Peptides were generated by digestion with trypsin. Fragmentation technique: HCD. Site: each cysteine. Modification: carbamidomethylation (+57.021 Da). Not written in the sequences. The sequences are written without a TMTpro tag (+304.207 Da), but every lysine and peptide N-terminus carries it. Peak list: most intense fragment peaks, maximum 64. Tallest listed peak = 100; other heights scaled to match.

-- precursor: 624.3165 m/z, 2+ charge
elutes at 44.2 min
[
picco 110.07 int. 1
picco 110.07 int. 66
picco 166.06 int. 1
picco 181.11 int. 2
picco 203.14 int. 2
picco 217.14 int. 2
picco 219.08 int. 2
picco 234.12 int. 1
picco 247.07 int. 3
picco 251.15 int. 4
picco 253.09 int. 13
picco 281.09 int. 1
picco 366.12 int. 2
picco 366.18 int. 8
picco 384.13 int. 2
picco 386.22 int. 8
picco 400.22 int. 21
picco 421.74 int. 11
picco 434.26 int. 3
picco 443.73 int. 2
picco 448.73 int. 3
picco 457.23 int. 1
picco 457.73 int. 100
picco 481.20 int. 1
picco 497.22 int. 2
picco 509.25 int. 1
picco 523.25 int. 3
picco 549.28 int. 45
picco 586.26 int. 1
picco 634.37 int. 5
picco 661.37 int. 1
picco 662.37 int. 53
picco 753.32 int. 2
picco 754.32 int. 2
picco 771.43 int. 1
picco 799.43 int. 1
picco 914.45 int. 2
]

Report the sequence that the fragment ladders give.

Precursor m/z = 624.3165, charge = 2+, neutral mass = 1246.618 Da.

b series, N-terminal residue first, counted from a proton (1.007):
b1 434.26: +433.25 = E with the terminal +304.21
b2 549.28: +115.02 = D
b3 662.37: +113.09 = L/I
b4 799.43: +137.06 = H
b5 914.45: +115.02 = D
Last b -> MH+ - H2O (whole peptide): 315.17 = an unassigned stretch

What the steps support is EDLHD<315.17>; they leave the rest open. L stands for leucine or isoleucine, which have the same mass.

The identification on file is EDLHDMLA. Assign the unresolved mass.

315.17 Da is MLA, whose residues add up to 315.162.
Whole peptide: calculated 1246.619 Da, measured 1246.618.

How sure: 0.98
Ion assignments: {"y2": 203.14, "y5": 586.26, "b1": 434.26, "b2": 549.28, "b3": 662.37, "b4": 799.43, "b4++": 400.22, "b5": 914.45, "b5++": 457.73, "b6++": 523.25, "b5-H2O++": 448.73, "a3": 634.37, "a4": 771.43, "internal DM-CO": 219.08, "internal DM": 247.07, "internal LH": 251.15, "internal HD": 253.09, "internal DLH": 366.18, "internal HDM": 384.13, "internal DLHD": 481.20, "internal LHDM": 497.22, "H immonium": 110.07}